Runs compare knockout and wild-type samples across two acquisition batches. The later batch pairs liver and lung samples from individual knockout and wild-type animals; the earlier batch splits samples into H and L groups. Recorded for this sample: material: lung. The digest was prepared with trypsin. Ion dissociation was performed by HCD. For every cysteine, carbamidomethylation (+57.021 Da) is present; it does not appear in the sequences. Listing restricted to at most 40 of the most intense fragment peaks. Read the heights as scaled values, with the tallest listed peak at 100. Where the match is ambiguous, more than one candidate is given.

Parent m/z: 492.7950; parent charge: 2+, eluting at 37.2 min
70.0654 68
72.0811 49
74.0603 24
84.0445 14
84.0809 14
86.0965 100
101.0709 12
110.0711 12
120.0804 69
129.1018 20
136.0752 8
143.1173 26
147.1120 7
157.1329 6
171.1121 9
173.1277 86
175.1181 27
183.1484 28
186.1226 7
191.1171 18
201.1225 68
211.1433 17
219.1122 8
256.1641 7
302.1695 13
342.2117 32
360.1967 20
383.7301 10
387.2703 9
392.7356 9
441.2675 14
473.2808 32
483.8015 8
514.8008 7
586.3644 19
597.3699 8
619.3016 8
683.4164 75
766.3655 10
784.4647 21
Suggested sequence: SLTPLLGQR
How sure: 0.99
Molecular formula: C43H77N13O13
Theoretical neutral mass: 983.5764 Da
Precursor error: -0.9 ppm
Share of listed intensity explained: 71%
Backbone bonds with an ion: 6 of 8
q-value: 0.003
Termini: one end was not made by the enzyme
Ion assignments: 70.07: imm P; 74.06: imm T; 84.04: imm Q-NH3; 86.10: imm L/I; 101.07: imm Q; 143.12: internal-LG-CO; 171.11: internal-LG; 173.13: a2; 175.12: y1; 183.15: internal-PL-CO; 201.12: b2; 211.14: internal-PL; 302.17: b3; 342.21: y6(2+); 360.20: y3; 383.73: y7-H2O(2+); 392.74: y7(2+); 473.28: y4; 586.36: y5; 683.42: y6; 784.46: y7